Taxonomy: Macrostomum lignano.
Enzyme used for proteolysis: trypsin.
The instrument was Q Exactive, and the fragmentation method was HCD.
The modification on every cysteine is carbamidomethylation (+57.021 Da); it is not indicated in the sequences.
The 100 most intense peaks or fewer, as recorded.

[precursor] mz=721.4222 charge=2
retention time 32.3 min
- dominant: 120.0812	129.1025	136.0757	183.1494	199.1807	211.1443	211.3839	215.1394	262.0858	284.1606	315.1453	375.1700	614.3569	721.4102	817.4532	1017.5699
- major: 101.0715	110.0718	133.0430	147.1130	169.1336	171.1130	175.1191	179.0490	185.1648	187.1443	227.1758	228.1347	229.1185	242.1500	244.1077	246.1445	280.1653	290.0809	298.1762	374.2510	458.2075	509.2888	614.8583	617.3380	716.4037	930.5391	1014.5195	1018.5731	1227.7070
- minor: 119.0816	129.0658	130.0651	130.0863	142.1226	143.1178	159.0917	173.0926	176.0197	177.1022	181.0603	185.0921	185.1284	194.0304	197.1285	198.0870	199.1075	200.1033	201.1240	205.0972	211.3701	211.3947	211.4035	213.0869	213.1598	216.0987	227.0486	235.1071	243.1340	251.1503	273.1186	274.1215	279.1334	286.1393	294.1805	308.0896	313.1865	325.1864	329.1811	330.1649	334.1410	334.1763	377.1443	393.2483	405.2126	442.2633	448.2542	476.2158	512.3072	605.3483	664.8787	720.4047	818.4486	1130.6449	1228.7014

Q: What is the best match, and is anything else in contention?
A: ITPLSLTVQDKAR, 99%

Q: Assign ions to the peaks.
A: 101.07 (imm(Q)); 175.12 (y1); 187.14 (a2); 197.13 (b2-H2O); 215.14 (b2); 280.17 (int(PLS-H2O)); 294.18 (b3-H2O); 298.18 (int(PLS)); 329.18 (int(TVQ)); 374.25 (y3); 442.26 (int(LTVQ)); 509.29 (y9(2+)); 512.31 (b5); 605.35 (y11-H2O(2+)); 614.36 (y11(2+)); 614.86 (y11(2+) isotope); 617.34 (y5); 664.88 (y12(2+)); 716.40 (y6); 817.45 (y7); 930.54 (y8); 1017.57 (y9); 1018.57 (y9 isotope); 1130.64 (y10); 1227.71 (y11); 1228.70 (y11 isotope)

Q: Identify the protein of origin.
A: protein-disulfide reductase (A0A1I8GLE2), residues 5 to 17 (shared; other genes: 1).

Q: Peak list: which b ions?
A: b2 and b5.